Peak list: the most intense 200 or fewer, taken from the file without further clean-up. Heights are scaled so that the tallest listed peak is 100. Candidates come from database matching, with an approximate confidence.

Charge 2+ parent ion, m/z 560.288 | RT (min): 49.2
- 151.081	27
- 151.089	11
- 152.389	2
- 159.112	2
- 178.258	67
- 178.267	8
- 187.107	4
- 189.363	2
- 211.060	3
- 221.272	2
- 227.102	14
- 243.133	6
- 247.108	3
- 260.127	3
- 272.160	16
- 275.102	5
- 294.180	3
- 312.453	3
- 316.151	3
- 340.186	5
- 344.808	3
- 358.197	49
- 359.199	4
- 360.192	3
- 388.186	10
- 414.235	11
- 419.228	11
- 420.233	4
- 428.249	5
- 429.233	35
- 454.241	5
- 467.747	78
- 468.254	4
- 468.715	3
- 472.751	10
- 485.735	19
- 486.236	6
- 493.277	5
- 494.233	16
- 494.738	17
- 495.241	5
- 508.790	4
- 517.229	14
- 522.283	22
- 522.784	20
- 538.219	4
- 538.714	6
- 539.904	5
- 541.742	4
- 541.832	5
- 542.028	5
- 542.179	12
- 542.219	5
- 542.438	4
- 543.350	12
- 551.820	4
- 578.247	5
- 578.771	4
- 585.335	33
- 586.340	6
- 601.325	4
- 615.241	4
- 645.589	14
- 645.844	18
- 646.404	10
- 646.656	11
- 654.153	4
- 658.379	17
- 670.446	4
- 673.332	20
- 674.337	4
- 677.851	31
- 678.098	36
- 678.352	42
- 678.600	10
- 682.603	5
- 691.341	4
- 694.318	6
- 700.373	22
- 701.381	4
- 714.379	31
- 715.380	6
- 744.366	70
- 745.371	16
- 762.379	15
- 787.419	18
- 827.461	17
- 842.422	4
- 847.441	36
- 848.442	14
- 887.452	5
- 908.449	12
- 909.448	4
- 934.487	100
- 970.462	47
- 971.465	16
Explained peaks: 358.197 y3, 429.233 y4, 585.335 y5, 714.379 y6, 827.461 y7, 414.235 y7^2, 691.341 b5, 762.379 b6, 494.738 b8^2, 243.133 y2-H2O, 340.186 y3-H2O, 275.102 b2-H2O, 388.186 b3-H2O, 517.229 b4-H2O, 673.332 b5-H2O, 744.366 b6-H2O, 970.462 b8-H2O, 485.735 b8-H2O^2, 454.241 int ERAP, 359.199 y3 M+1, 486.236 b8-H2O^2 M+1, 495.241 b8^2 M+1, 586.340 y5 M+1, 674.337 b5-H2O M+1, 715.380 y6 M+1, 745.371 b6-H2O M+1, 971.465 b8-H2O M+1
Rank 1: EYLERAPEL
Conf.: 99%
Elemental formula: C50H78N12O17; Matched intensity: 35%; Cleavages seen: 6 of 8; Source protein: 5'-3' exoribonuclease 1 (XRN1, Q8IZH2); Residues: 989-997; Organism: Homo sapiens; Precursor neutral mass: 1118.561 Da; Stretches of unproven order: E1-Y2, P7-E8
Likely co-fragmented peptide: SVFEDPVISK/2 at m/z 560.80, with 187.107 b2, 543.350 y5, 578.247 b5, 658.379 y6, 787.419 y7, 887.452 b8, 934.487 y8

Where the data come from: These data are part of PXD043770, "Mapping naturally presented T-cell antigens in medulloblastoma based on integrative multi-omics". The biological source of the sample is Homo sapiens. Sample details: material: brain tumor tissue; clinical group: medulloblastoma; extract: HLA class I immunoprecipitation (W6/32). Protease treatment was omitted before the peptides were measured. Fragmentation was carried out by CID, with Orbitrap Fusion Lumos as the instrument.